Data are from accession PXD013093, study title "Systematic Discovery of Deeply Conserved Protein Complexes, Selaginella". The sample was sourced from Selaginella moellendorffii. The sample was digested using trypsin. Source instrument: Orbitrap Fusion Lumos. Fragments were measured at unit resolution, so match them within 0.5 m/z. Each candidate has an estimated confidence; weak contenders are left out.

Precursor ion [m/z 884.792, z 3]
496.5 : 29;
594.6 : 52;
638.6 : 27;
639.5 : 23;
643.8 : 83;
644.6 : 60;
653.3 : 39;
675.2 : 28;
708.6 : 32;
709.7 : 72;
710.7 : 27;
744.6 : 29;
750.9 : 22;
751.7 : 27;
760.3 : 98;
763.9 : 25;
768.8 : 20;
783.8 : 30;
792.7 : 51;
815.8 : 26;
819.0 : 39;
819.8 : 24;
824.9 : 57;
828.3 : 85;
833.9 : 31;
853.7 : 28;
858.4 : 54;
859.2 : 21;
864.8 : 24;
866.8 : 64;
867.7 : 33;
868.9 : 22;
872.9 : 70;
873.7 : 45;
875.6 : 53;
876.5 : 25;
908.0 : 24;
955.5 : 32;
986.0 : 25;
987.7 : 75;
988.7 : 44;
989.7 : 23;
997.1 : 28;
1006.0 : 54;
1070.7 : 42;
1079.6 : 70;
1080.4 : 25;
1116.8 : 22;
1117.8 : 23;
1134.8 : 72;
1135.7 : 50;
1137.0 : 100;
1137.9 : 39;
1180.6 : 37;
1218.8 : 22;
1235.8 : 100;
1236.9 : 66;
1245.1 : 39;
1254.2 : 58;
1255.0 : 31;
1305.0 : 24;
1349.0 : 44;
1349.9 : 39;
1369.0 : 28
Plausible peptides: {"ALSHSVLPALESVITFDQTFDSFK": "99%"}
Modified residues: none | Calculated mass: 2651.3483 Da | Bonds covered: 9 of 23 | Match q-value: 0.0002 | Protein match: Lipoxygenase (LOX11, D8R2L3) | Taxon: Selaginella moellendorffii
Identified fragments:
* 496.5 = y4 or b5
* 653.3 = b13²⁺
* 675.2 = y11²⁺
* 708.6 = b7
* 709.7 = b14²⁺
* 744.6 = y6
* 760.3 = b15²⁺
* 833.9 = b16²⁺
* 987.7 = y8
* 988.7 = y8 M+1
* 1006.0 = b19²⁺
* 1116.8 = y9-H2O
* 1117.8 = y9-NH3
* 1134.8 = y9
* 1135.7 = y9 M+1
* 1137.0 = b21²⁺
* 1180.6 = b22²⁺
* 1218.8 = y10-NH3
* 1235.8 = y10
* 1236.9 = y10 M+1
* 1305.0 = b13
* 1349.0 = y11
* 1349.9 = y11 M+1